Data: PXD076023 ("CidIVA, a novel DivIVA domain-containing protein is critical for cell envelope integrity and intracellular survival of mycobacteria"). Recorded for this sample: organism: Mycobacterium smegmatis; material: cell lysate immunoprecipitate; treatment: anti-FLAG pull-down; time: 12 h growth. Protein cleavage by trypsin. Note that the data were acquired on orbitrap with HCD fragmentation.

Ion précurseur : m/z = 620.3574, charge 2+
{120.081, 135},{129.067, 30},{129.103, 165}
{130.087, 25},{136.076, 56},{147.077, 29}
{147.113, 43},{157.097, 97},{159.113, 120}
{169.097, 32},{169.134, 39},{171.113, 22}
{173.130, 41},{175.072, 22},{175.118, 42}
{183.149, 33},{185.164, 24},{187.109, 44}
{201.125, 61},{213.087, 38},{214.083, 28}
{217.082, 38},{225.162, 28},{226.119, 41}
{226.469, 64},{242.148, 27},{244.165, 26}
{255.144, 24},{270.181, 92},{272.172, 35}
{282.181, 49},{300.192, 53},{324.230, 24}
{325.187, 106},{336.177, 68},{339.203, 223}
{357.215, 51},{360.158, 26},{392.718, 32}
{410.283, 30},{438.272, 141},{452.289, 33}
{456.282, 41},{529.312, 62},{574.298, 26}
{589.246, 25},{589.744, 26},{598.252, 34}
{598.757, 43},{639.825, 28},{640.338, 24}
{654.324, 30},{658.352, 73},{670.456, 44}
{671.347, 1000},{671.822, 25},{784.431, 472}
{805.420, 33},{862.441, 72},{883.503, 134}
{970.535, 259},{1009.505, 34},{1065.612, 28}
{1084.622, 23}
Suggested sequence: GVLSVLPTSNPR (prob. 0.99)
Modifications: none
Formula: C54H94N16O17
Precursor mass error: +1.6 ppm
Share of listed intensity explained: 68%
Bonds covered: 8 of 11
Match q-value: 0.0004
Neutral mass: 1238.700 Da
Marked peaks: 175.118 -> y1, 272.172 -> y2, 574.298 -> y5, 671.347 -> y6, 336.177 -> y6++, 784.431 -> y7, 392.718 -> y7++, 883.503 -> y8, 970.535 -> y9, 157.097 -> b2, 270.181 -> b3, 357.215 -> b4, 456.282 -> b5, 255.144 -> y2-NH3, 654.324 -> y6-NH3, 339.203 -> b4-H2O, 438.272 -> b5-H2O, 129.103 -> a2, 159.113 -> int. SV-CO, 169.097 -> int. SV-H2O, 173.130 -> int. LS-CO, 187.109 -> int. SV, 201.125 -> int. LS, 282.181 -> int. VLS-H2O, 300.192 -> int. VLS